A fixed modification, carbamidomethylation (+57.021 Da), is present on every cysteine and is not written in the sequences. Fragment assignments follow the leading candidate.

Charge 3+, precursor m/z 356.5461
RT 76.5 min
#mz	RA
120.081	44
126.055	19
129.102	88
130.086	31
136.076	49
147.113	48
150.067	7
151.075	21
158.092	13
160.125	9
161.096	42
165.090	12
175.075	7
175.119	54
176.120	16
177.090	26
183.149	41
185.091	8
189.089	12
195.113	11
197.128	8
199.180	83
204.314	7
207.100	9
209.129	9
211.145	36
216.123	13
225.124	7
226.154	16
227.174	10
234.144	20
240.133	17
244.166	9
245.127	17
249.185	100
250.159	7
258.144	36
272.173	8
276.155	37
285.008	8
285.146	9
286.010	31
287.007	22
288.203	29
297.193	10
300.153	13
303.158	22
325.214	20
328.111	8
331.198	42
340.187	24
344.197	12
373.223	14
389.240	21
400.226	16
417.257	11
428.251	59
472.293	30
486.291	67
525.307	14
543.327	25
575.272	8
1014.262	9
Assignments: 147.113 (y1 +K), 234.144 (y2 +S), 331.198 (y3 +P), 428.251 (y4 +P), 525.307 (y5 +P), 226.154 (b2 +KP), 373.223 (b3 +F), 472.293 (b4 +V), 543.327 (b5 +A), 272.173 (b5²⁺), 129.102 (y1-H2O), 130.086 (y1-NH3), 209.129 (b2-NH3), 344.197 (int(PFV)), 120.081 (Imm-F)
Suggested sequence: KPFVAPPPSK
Reliability: secure
Modifications: none
Matched intensity: 30%
Bond coverage: 8 of 9
Protein: SH3 domain-containing protein (KXV57_007035, A0A9P8ST15)
Location: 223-232
Neutral mass: 1066.616 Da
Stretches of unproven order: K1-P2

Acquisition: The biological material was derived from Aspergillus fumigatus CEA10. Sample conditions: strain: CEA10; extract: SDS buffer extract. The peptides result from digestion with trypsin. Acquisition instrument: Q Exactive HF.